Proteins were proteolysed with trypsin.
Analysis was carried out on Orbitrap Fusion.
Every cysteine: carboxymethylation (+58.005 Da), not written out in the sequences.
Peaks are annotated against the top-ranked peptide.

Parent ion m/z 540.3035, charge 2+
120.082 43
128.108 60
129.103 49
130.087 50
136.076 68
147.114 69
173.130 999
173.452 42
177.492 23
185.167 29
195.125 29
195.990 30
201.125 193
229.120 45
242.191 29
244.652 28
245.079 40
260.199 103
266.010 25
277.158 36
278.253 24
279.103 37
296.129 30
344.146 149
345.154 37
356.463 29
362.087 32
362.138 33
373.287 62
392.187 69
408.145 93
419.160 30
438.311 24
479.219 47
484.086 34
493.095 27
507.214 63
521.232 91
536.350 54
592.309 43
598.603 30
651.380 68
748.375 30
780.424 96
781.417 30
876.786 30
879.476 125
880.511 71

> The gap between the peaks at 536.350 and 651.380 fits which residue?
Between the peaks lies a gap of 115.030, matching aspartate (D), for which the residue mass is 115.027.

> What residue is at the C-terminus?
Residue: lysine (K).

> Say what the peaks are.
y1 +K at 147.114, y2 +L at 260.199, y3 +L at 373.287, y4 +Y at 536.350, y5 +D at 651.380, y6 +E at 780.424, y7 +V at 879.476, b2 +SI at 201.125, y1-18 at 129.103, y1-17 at 130.087, y2-18 at 242.191, a2 at 173.130, int(VE) at 229.120, int(ED) at 245.079, int(YL) at 277.158, int(DY) at 279.103, int(VED) at 344.146, int(DYL) at 392.187, int(EDY) at 408.145, int(VEDY) at 507.214, int(EDYL) at 521.232, imm. Y at 136.076

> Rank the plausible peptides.
SIVEDYLLK
Estimated probability: 99%